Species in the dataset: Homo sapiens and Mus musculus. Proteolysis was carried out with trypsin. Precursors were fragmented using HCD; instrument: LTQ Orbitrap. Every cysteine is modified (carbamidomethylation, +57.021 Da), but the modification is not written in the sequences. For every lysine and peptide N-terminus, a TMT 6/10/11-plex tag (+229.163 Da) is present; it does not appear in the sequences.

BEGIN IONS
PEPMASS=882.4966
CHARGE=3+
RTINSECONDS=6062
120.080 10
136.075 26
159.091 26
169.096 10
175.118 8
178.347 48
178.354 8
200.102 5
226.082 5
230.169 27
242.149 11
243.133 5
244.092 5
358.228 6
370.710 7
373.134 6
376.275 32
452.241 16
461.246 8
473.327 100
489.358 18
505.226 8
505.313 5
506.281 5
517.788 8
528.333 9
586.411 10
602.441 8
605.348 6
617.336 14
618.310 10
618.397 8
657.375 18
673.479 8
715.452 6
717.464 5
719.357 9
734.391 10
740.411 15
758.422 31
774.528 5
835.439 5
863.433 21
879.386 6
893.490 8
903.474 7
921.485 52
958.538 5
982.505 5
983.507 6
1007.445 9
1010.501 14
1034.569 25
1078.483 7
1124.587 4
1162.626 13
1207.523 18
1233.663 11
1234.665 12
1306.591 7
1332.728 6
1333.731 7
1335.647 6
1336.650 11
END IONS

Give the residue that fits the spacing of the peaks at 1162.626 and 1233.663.
Subtraction gives 71.037, which matches the residue mass of alanine (A) (71.037).

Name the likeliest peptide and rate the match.
QGLETYLQAVILENEELPK (99%)

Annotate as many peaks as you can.
Imm-Y at 136.08, internal QA at 200.10, internal EN-H2O at 226.08, whole tag at 230.17, internal LQ at 242.15, internal LE at 243.13, internal EN at 244.09, b1 at 358.23, internal ENE at 373.13, y1 at 376.28, y2 at 473.33, b3 at 528.33, y3 at 586.41, b4 at 657.38, y4 at 715.45, b5-H2O at 740.41, b5 at 758.42, a6 at 893.49, b6-H2O at 903.47, b6 at 921.49, y6 at 958.54, b7 at 1034.57, b8 at 1162.63, b9 at 1233.66, b9 13C at 1234.67, b10 at 1332.73, b10 13C at 1333.73

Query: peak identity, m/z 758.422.
For m/z 758.422, the assignment is b5: the first 5 residues (QGLET), charge 1+.